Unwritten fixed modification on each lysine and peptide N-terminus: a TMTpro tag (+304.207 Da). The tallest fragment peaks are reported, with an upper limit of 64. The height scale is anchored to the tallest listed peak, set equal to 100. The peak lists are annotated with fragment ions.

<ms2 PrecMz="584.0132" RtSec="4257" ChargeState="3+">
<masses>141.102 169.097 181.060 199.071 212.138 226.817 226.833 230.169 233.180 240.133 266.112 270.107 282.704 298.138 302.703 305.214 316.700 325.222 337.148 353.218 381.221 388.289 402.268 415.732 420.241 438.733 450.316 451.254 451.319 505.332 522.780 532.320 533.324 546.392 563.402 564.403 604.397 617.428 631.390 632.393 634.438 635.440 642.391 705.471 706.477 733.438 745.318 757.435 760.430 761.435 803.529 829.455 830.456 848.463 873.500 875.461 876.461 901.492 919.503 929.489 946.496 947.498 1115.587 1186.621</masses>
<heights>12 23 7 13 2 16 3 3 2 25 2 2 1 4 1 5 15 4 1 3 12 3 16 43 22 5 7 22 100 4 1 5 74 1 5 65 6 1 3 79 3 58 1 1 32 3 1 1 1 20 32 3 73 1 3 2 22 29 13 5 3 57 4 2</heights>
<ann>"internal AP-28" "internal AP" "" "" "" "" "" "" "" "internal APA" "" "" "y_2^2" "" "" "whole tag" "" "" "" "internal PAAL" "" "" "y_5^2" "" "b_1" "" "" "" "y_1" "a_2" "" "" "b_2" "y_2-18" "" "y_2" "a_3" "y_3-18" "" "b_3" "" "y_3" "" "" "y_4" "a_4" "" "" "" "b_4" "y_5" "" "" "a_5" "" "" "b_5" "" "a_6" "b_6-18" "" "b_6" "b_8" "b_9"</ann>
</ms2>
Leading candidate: DLVES[+27.9949]APAALK
Chance of being right: 0.90
Alternative assignments: none in contention
PTMs: formylation on S5
Chemical formula: C66[13C]14H134N14[15N]4O24
Theoretical neutral mass: 1749.0169 Da
Explained intensity: 70%
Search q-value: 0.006
Order not fixed by the main ion series: none

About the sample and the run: Enzymatic digestion was performed using trypsin. Data were collected on Orbitrap Fusion Lumos.